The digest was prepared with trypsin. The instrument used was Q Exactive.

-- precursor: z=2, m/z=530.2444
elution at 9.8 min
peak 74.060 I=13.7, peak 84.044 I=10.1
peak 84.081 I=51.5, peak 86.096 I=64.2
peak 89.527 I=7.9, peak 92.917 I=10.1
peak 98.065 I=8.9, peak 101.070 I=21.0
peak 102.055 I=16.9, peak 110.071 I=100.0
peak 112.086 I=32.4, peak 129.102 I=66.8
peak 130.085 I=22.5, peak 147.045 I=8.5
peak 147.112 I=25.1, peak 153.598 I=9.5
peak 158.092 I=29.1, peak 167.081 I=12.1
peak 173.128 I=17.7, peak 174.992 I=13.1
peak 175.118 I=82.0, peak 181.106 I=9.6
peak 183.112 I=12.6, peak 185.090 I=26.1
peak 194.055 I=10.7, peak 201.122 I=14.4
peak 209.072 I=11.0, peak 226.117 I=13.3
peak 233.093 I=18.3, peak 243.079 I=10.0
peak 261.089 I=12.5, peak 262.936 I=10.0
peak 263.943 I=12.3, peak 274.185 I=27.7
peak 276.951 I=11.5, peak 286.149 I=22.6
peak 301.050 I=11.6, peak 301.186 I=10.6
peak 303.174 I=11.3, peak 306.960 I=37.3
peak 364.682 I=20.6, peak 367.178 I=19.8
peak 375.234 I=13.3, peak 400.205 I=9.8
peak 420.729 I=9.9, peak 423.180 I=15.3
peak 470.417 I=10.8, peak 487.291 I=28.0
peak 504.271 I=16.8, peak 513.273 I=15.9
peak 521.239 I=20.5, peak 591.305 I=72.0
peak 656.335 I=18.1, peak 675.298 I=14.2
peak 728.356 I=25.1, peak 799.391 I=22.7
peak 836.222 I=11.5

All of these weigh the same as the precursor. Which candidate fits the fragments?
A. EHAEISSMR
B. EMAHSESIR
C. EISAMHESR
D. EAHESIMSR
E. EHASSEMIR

(B)

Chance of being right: 99%
Peak annotations: 84.044: imm(E-H2O), 86.096: imm(L/I), 102.055: a1, 110.071: imm(H), 112.086: imm(R-NH3), 158.092: y1-NH3, 173.128: internal SI-CO, 175.118: y1, 183.112: internal SI-H2O, 201.122: internal SI, 233.093: a2, 243.079: b2-H2O, 261.089: b2, 364.682: y6++, 375.234: y3, 400.205: y7++, 504.271: y4, 521.239: p-H2O++, 591.305: y5, 728.356: y6, 799.391: y7